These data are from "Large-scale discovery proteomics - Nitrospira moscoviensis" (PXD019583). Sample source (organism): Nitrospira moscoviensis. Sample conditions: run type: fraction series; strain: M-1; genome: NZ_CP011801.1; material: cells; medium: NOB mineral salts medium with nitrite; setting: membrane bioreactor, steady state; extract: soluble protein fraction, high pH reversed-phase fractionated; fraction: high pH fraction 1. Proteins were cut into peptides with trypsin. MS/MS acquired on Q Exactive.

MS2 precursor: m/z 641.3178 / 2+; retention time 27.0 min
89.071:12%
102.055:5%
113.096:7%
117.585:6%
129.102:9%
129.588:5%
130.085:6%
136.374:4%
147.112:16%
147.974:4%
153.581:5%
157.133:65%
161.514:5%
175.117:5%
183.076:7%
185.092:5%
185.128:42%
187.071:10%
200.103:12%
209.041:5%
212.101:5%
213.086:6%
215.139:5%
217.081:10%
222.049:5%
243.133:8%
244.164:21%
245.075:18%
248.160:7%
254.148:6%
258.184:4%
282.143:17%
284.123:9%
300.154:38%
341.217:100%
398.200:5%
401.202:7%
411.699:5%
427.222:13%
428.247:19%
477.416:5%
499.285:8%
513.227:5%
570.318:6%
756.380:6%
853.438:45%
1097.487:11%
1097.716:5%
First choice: LADEPDAAASPPK (confidence 99%)
Calculated mass: 1280.6248 Da; Explained intensity: 76%; Bonds covered: 10 of 12; Species: Nitrospira moscoviensis; Precursor neutral mass: 1280.621 Da; Order taken from the database: L1-A2, D6-A7
Ion assignments:
* 102.06 = E immonium
* 129.10 = y1-H2O
* 130.09 = y1-NH3
* 147.11 = y1
* 157.13 = a2
* 185.09 = SP internal
* 185.13 = b2
* 187.07 = AD internal
* 213.09 = PD internal
* 217.08 = DE-CO internal
* 244.16 = y2
* 245.08 = DE internal
* 282.14 = b3-H2O
* 284.12 = PDA internal
* 300.15 = b3
* 341.22 = y3
* 427.22 = y9++
* 428.25 = y4
* 499.29 = y5
* 513.23 = PDAAAS internal
* 570.32 = y6
* 756.38 = y8
* 853.44 = y9